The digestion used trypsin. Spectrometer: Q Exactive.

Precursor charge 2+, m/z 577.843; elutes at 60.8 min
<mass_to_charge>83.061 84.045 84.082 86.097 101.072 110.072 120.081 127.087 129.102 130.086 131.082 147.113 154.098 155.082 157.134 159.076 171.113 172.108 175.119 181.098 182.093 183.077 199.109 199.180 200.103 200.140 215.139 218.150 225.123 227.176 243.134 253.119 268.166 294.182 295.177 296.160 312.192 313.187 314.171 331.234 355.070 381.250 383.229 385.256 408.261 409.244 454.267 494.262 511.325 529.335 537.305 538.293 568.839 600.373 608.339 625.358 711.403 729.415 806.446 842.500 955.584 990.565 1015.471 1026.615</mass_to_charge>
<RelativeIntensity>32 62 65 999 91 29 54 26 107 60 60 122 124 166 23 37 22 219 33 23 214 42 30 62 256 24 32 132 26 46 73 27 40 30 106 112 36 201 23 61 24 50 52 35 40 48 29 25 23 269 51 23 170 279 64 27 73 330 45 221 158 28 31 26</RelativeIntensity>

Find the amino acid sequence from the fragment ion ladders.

The precursor at m/z 577.843, charge 2+, has a neutral mass of 1153.671 Da.

y series, C-terminal end first, starting from the mass of water plus a proton (19.018):
y1 147.113: +128.095 = K
y2 218.150: +71.037 = A
y3 331.234: +113.084 = L/I
y5 529.335: +198.101 = a gap (could be P + T, in either order)
y6 600.373: +71.038 = A
y7 729.415: +129.042 = E
y8 842.500: +113.085 = L/I
y9 955.584: +113.084 = L/I
y10 1026.615: +71.031 = A
From the last y ion up to MH+: 128.06 = Q

b series, N-terminal end first, starting from the mass of a proton (1.007):
b2 200.103: +199.096 = a gap (could be A + Q, in either order)
b3 313.187: +113.084 = L/I

Together the steps give QALLEA[198.101 Da]LAK, with each open stretch written as its mass. Read L as L or I.

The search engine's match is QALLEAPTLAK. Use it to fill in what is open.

Gap 198.101 -> PT (198.100)
The whole peptide comes to 1153.671 Da, against 1153.671 measured.

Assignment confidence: firm
Marked peaks: 84.045 imm. E-H2O | 84.082 imm. K-NH3 | 86.097 imm. L/I | 101.072 a1 | 129.102 y1-H2O | 130.086 y1-NH3 | 147.113 y1 | 171.113 PT-CO internal | 172.108 a2 | 181.098 PT-H2O internal | 182.093 b2-H2O | 183.077 b2-NH3 | 199.109 PT internal | 199.180 LL-CO internal | 200.103 b2 | 200.140 y2-H2O | 215.139 TL internal | 218.150 y2 | 225.123 LE-H2O internal | 227.176 LL internal | 243.134 LE internal | 294.182 PTL-H2O internal | 295.177 b3-H2O | 296.160 b3-NH3 | 312.192 PTL internal | 313.187 b3 | 314.171 LEA internal | 331.234 y3 | 383.229 APTL internal | 408.261 b4-H2O | 409.244 b4-NH3 | 511.325 y5-H2O | 529.335 y5 | 537.305 b5-H2O | 538.293 b5-NH3 | 568.839 precursor-H2O 2+ | 600.373 y6 | 608.339 b6-H2O | 711.403 y7-H2O | 729.415 y7 | 806.446 b8-H2O | 842.500 y8 | 955.584 y9 | 990.565 b10-H2O | 1026.615 y10